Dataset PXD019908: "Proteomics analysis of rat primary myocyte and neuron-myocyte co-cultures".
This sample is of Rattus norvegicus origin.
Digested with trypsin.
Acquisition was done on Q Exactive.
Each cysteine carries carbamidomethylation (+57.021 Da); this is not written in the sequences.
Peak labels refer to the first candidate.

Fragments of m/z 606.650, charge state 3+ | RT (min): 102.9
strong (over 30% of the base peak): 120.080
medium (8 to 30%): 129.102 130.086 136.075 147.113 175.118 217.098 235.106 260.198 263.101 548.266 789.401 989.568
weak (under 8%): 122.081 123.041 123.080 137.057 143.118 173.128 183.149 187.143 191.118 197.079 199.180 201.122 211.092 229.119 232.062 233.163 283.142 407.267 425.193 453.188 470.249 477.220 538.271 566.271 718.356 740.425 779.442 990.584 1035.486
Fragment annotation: y1 +R (175.12), y4 +AAC (477.22), y5 +A (548.27), y7 +GI (718.36), y8 +A (789.40), b2 +LD (229.12), a2 (201.12)
Peptide call: LDLSTTEAVVAGIAAACR (prob. 90%) or FDLSNNHPLGMAIFLK at M+1 (prob. 5%)
PTMs: only the fixed ones
Elemental formula: C76H132N22O27S
Calculated mass: 1816.9353 Da
Intensity explained: 13%
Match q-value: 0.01
Protein: Trifunctional purine biosynthetic protein adenosine-3 (Gart, A6JLG8)
Residues: 543-560
Organism: Rattus norvegicus
Residues whose order the peaks leave open: L1-D2, L3-V10, G12-I13, A15-C17